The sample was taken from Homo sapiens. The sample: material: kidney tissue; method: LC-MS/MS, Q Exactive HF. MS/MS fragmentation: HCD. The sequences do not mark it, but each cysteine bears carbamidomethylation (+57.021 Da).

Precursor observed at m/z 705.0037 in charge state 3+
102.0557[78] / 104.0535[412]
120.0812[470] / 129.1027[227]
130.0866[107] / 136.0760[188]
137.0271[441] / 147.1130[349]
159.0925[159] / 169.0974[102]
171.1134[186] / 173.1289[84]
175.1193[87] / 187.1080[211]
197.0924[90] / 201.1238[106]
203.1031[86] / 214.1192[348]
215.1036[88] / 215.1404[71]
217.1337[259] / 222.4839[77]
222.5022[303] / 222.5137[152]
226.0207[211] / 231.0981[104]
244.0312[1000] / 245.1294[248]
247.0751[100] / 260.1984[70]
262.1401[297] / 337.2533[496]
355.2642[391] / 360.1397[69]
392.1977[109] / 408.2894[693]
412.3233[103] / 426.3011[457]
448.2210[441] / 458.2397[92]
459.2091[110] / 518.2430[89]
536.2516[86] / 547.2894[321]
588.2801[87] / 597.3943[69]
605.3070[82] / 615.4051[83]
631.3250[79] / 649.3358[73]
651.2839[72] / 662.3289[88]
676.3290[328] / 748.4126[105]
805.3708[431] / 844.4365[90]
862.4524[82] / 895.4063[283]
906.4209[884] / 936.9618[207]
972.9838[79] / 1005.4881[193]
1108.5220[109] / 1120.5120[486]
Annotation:
- y1, 147.11
- y2, 262.14
- y3, 448.22
- y4, 547.29
- y5, 676.33
- y6, 805.37
- y7, 906.42
- y8, 1005.49
- y9, 1120.51
- b2, 214.12
- b4, 458.24
- b5, 605.31
- b6, 662.33
- b8, 862.45
- b10, 1108.52
- y1-H2O, 129.10
- y1-NH3, 130.09
- b2-NH3, 197.09
- b5-NH3, 588.28
- b8-H2O, 844.44
- int SI-CO, 173.13
- int DV-CO, 187.11
- int SI, 201.12
- int TE-CO, 203.10
- int DV, 215.10
- int PF-CO, 217.13
- int TE, 231.10
- int PF, 245.13
- int MD, 247.08
- int TEE, 360.14
- int PFF, 392.20
- int VTEE, 459.21
- int PFFGS, 536.25
- int PFFGSI, 649.34
- immonium E, 102.06
- immonium M, 104.05
- immonium F, 120.08
- immonium W, 159.09
Potential peptides:
- VNPFFGSIMDVTEEVWDK | 60%
- VNPFFGSLMDVTEEVWDK | 35%
The sequence fits with Ile and with Leu.
Precursor neutral mass: 2111.989 Da